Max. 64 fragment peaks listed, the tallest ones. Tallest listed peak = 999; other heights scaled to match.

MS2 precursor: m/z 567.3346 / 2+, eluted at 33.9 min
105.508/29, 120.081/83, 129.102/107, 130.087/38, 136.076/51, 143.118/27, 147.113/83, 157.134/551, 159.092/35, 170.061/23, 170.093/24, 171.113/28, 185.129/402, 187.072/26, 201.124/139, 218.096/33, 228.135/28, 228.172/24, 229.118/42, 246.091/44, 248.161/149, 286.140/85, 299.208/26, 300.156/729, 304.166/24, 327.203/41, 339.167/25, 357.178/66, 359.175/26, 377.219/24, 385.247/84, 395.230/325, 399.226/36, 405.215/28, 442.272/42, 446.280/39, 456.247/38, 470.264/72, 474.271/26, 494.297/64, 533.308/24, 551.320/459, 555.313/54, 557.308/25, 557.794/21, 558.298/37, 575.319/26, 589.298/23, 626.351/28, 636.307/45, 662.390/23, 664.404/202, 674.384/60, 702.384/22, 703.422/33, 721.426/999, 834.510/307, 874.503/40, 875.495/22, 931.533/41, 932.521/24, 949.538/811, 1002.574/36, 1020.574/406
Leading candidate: LADLGIGVFTK
Match probability: 99%
Mods: none; Precursor error: +4.8 ppm; From protein: Hydroxymethylbilane synthase (hemC, Q6LYW3); Taxon: Methanococcus maripaludis; Neutral mass: 1132.655 Da; Residues whose order the peaks leave open: none
Peak identities: 120.081 [imm F], 129.102 [y1-H2O], 130.087 [y1-NH3], 143.118 [internal-LG-CO], 147.113 [y1], 157.134 [a2], 171.113 [internal-LG], 185.129 [b2], 187.072 [internal-AD], 201.124 [internal-DL-CO], 228.135 [internal-GIG], 229.118 [internal-DL], 248.161 [y2], 286.140 [internal-DLG], 300.156 [b3], 304.166 [internal-GVF], 327.203 [internal-GIGV], 357.178 [internal-ADLG], 377.219 [y3-H2O], 395.230 [y3], 399.226 [internal-DLGI], 405.215 [internal-GVFT], 470.264 [b5], 494.297 [y4], 533.308 [y5-H2O], 551.320 [y5], 664.404 [y6], 703.422 [y7-H2O], 721.426 [y7], 834.510 [y8], 931.533 [y9-H2O], 949.538 [y9], 1020.574 [y10]

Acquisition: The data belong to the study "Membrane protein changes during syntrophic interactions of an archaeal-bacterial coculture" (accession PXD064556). Species listed for the study: Nitratidesulfovibrio vulgaris str. Hildenborough and Methanococcus maripaludis S2. The digest was prepared with trypsin. Instrument: Orbitrap Exploris 480; fragmentation: HCD.